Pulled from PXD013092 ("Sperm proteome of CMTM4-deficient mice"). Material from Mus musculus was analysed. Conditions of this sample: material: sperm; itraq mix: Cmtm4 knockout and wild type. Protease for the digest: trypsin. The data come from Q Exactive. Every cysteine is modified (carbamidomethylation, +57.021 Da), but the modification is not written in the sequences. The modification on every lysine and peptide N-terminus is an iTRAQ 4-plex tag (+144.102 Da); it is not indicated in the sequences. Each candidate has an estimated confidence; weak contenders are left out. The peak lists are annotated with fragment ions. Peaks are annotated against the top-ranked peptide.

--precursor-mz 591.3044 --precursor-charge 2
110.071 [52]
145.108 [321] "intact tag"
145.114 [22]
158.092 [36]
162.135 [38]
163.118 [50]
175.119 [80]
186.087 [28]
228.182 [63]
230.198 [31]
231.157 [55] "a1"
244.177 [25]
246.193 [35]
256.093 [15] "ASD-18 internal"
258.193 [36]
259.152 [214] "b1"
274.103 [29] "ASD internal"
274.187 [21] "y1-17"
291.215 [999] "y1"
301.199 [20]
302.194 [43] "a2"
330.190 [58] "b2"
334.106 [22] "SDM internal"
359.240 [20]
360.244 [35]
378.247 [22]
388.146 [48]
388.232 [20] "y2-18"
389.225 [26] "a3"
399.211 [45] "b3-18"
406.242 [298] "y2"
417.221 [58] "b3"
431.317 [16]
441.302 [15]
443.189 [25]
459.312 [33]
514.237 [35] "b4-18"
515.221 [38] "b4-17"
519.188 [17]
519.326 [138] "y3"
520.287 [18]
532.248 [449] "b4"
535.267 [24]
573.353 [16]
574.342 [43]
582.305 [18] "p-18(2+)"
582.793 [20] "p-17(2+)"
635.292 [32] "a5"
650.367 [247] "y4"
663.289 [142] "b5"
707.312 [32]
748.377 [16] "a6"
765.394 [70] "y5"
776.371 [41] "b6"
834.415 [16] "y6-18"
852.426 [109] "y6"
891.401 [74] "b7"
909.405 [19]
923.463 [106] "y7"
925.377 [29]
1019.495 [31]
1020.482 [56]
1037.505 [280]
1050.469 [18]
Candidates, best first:
- NASDMIDK	99%
Elemental formula: C43[13C]6H84N12[15N]2O17S
Calculated mass: 1180.6002 Da
Mass error: -5.0 ppm
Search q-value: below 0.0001
From protein: ATP synthase F(1) complex subunit gamma, mitochondrial (Atp5f1c, Q91VR2)
Location: 263-270